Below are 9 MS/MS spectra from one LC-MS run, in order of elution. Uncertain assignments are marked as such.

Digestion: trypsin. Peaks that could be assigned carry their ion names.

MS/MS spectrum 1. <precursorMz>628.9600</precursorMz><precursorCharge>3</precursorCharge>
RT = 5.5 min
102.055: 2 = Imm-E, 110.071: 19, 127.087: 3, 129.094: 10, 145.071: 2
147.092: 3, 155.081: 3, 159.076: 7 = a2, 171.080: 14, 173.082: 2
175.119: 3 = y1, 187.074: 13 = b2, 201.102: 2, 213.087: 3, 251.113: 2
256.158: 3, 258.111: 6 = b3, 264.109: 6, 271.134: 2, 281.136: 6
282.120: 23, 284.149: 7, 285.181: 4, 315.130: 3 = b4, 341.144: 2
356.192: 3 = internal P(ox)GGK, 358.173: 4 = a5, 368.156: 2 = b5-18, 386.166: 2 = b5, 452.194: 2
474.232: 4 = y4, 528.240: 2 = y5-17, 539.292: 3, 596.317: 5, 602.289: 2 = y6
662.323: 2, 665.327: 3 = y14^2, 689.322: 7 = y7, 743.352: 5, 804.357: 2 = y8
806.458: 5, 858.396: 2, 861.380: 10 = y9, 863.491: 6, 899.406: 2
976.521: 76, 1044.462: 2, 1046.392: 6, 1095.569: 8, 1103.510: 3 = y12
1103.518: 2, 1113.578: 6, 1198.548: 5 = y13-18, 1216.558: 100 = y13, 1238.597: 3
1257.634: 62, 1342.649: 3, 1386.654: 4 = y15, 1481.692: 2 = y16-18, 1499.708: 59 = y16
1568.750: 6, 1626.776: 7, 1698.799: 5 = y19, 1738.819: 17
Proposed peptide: GEAGAP(ox)GIP(ox)GGKGDSGAP(ox)GER
Assignment confidence: medium
Could also be: none

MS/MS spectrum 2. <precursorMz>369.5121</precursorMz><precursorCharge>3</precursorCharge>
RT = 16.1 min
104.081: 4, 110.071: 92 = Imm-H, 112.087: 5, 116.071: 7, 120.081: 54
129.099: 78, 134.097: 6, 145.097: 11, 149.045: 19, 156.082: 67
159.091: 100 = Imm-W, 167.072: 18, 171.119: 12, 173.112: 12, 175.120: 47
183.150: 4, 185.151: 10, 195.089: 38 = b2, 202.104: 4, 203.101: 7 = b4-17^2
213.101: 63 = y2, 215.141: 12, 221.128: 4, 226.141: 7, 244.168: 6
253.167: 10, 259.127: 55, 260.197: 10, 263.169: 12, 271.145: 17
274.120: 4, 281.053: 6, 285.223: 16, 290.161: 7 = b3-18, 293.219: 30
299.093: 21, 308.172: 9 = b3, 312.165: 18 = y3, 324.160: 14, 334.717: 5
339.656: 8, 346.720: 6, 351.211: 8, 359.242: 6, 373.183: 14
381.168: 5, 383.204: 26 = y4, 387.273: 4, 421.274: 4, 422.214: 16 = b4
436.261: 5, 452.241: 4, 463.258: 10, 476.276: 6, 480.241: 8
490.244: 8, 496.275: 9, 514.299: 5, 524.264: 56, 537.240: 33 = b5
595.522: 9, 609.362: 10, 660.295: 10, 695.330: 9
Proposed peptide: HGLNDWAVGH with an M+1 precursor
Assignment confidence: high
Could also be: none
Monoisotopic mass: 1104.5101 Da
Bonds covered: 7 of 9
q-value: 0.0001

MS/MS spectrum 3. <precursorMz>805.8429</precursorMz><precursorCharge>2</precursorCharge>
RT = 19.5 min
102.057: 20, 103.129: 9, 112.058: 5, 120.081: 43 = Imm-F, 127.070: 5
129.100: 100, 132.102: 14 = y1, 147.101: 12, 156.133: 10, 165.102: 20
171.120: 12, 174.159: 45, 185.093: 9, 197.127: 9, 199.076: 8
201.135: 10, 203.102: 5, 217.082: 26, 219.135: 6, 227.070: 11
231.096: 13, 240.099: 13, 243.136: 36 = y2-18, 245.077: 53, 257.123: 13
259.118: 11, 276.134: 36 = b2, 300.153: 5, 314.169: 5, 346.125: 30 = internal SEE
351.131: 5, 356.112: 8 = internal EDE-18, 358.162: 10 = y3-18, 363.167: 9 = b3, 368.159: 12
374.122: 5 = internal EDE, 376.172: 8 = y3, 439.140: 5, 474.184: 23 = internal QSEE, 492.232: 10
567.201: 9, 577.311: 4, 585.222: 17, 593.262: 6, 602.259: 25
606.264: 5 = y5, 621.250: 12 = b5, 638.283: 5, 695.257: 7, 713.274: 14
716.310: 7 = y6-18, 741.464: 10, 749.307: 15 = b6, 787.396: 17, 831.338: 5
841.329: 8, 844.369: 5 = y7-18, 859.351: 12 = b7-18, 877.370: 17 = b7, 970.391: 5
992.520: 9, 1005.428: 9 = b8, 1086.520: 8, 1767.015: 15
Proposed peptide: FQSEEQQQTEDEL
Assignment confidence: high
Could also be: none
Monoisotopic mass: 1609.6744 Da
Bonds covered: 8 of 12
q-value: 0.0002
Termini: one end was not made by the enzyme

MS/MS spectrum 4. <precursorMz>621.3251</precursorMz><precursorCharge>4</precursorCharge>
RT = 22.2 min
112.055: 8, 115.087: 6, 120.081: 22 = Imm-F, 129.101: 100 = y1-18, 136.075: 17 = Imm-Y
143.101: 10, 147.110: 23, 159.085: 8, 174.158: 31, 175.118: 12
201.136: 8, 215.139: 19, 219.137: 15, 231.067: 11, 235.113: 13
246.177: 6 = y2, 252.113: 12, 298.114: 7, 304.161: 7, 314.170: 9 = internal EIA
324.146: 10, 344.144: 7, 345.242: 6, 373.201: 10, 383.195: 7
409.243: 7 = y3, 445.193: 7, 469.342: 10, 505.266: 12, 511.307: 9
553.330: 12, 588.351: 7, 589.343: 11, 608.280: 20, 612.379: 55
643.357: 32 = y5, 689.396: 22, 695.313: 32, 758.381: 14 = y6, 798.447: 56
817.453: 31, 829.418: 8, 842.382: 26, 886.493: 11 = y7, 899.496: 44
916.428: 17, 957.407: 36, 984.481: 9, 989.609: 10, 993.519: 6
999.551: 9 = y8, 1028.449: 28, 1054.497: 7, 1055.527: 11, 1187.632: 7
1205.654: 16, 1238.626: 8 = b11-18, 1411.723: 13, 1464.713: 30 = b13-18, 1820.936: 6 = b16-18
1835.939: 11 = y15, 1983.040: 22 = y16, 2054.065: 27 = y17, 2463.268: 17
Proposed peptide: QGEIAFEERPVPEIKDPHYVK with an M+1 precursor
Assignment confidence: fairly high
Could also be: none
Monoisotopic mass: 2480.2700 Da
Bonds covered: 9 of 20
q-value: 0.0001

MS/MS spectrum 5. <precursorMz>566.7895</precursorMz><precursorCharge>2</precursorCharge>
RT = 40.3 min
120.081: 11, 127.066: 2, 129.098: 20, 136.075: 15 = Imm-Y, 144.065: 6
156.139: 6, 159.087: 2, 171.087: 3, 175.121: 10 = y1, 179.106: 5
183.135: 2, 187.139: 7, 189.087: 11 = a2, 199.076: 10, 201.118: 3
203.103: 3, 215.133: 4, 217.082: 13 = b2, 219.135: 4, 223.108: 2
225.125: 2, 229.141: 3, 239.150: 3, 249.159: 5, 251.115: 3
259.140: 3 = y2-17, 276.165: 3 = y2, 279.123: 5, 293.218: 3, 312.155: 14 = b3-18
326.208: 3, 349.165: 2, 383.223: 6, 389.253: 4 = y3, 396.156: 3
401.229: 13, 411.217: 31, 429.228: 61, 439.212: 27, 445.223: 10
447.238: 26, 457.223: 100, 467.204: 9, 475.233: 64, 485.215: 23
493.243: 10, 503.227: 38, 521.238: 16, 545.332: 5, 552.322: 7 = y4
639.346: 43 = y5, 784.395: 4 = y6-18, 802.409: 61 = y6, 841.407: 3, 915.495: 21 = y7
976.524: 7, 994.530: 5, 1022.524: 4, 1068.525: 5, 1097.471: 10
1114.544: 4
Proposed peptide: DTLYSYITR with an M+1 precursor
Assignment confidence: high
Could also be: none
Monoisotopic mass: 1130.5608 Da
Bonds covered: 7 of 8
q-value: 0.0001

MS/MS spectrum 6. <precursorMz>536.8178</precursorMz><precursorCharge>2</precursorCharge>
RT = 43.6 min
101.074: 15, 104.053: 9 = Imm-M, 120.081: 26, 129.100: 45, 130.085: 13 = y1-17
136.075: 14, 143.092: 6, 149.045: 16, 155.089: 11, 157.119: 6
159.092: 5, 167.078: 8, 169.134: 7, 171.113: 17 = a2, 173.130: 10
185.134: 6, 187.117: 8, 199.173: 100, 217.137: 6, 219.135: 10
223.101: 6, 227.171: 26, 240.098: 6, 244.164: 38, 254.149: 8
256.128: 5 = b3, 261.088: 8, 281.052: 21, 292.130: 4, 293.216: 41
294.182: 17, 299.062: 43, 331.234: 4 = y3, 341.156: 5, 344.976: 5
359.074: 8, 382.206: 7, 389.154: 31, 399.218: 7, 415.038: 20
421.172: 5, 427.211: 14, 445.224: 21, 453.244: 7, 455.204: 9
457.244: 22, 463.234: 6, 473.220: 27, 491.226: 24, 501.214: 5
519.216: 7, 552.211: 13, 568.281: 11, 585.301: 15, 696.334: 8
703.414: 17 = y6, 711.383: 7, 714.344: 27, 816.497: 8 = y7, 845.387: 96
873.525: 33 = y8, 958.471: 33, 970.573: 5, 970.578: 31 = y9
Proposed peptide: TPGLMQLAIK with an M+1 precursor
Assignment confidence: medium
Could also be: none

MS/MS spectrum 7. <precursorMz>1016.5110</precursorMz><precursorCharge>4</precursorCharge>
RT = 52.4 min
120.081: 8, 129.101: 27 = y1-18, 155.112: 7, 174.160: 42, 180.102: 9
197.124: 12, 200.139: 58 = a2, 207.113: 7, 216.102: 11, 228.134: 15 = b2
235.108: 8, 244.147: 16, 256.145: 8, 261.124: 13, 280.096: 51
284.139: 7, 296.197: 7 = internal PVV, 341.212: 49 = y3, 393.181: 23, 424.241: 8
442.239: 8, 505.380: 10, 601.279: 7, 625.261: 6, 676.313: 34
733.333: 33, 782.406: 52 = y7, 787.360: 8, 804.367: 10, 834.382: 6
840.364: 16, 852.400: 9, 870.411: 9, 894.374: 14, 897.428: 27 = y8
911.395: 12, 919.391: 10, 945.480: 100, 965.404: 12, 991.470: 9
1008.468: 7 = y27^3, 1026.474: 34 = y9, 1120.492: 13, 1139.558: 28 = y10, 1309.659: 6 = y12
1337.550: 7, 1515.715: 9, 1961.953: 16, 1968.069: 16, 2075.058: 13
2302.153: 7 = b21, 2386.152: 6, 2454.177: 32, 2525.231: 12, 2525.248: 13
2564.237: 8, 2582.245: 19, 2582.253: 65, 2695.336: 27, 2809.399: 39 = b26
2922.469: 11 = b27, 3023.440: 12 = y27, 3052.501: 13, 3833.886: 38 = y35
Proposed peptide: NIPVVQTASKPWSTDENLAHISYEAGILEDPDQTPPK with an M+2 precursor
Assignment confidence: fairly high
Could also be: none
Monoisotopic mass: 4060.0066 Da
Bonds covered: 10 of 36
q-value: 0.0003

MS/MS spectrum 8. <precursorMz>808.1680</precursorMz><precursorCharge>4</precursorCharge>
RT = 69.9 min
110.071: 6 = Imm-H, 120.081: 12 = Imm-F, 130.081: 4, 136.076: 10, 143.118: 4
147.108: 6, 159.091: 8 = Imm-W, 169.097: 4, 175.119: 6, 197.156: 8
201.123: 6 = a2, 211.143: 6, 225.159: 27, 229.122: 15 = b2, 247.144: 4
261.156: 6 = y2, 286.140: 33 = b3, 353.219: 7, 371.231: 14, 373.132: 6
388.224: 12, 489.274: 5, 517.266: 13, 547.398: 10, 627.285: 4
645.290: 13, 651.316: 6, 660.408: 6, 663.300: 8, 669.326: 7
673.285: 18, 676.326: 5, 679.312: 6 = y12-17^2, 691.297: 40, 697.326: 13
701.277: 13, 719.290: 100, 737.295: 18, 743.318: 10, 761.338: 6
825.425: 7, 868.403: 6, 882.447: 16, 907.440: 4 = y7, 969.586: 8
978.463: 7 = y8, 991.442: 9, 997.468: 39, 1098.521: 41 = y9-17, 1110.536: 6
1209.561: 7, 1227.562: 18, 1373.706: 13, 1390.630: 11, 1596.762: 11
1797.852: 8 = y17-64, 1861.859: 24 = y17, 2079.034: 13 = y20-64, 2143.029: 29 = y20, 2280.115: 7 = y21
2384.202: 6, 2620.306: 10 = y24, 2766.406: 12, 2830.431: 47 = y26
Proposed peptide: LDGLPIINLHPALPGAFDGTTHAIEM(ox)AWNK with an M+1 precursor
Assignment confidence: medium
Could also be: none

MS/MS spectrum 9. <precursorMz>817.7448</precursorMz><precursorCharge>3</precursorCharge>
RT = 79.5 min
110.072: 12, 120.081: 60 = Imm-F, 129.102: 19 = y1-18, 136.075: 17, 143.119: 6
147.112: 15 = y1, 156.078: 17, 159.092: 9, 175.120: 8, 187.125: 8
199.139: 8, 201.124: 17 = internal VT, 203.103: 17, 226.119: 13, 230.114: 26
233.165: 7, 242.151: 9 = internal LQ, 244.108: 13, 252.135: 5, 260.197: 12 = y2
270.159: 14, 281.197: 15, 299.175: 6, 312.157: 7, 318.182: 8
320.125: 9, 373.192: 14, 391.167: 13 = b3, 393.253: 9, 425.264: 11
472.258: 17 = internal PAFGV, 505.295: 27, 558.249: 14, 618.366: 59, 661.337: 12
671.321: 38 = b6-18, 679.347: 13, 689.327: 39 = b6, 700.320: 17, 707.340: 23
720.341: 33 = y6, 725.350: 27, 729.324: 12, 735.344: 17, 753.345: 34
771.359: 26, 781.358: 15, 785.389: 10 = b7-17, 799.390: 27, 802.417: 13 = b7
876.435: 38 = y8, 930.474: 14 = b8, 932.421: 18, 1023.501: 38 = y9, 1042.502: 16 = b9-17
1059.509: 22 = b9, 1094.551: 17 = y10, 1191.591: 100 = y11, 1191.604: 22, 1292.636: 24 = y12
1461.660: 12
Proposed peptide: QDFLNALQEVTPAFGVSEEDLK with an M+1 precursor
Assignment confidence: high
Could also be: none
Monoisotopic mass: 2449.2013 Da
Bonds covered: 13 of 21
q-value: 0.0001